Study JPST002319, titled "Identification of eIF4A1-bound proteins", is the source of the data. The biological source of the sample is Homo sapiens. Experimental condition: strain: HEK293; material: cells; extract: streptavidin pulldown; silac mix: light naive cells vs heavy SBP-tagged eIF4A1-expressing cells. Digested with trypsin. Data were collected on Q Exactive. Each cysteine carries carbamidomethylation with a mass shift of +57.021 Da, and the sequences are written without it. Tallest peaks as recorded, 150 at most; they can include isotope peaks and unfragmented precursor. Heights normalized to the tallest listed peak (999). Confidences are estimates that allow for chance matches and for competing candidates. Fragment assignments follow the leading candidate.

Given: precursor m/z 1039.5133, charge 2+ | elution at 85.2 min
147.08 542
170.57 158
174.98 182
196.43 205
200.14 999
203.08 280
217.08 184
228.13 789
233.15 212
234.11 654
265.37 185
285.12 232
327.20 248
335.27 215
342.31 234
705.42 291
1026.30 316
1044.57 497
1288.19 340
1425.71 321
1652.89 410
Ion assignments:
  147.08 y1
  234.11 y2
  228.13 b2
  327.20 b3
  217.08 y2-NH3
  1425.71 b13-NH3
  200.14 a2
  203.08 MA internal
Possible sequences: {"NIVEK[+8.0142]IDFDSVSSIMASSQ": "low"}
Precursor neutral mass: 2077.012 Da